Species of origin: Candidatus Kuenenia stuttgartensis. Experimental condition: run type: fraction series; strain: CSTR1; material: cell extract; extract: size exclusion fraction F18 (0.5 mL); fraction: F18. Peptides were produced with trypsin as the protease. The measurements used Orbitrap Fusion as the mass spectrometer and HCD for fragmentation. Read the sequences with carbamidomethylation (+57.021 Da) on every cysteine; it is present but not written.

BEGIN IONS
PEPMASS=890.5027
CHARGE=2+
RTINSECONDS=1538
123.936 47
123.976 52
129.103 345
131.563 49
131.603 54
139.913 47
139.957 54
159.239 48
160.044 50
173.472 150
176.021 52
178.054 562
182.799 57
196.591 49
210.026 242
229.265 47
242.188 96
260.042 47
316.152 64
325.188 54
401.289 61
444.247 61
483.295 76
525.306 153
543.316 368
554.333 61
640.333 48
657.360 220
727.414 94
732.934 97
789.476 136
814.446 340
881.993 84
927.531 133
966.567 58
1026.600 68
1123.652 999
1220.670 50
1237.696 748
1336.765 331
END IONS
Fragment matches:
242.188	int(IK)
316.152	b3
401.289	y3
444.247	b4
525.306	b5-18
543.316	b5
640.333	b6-17
657.360	b6
727.414	y6
732.934	y13^2
789.476	y14^2
814.446	y7
881.993	p-17^2
927.531	y8
966.567	b9
1026.600	y9
1123.652	y10
1220.670	y11-17
1237.696	y11
1336.765	y12
Peptide call: SDIKVNPVISPNDILR
Posterior probability: 99%
Other candidates: nothing close
Chemical formula: C78H134N22O25
Cleavages seen: 10 of 15
From protein: MoxR-like ATPase in aerotolerance operon (KsCSTR_19160, Q1Q2G9)
Residues: 203-218
Taxon: Kuenenia stuttgartiensis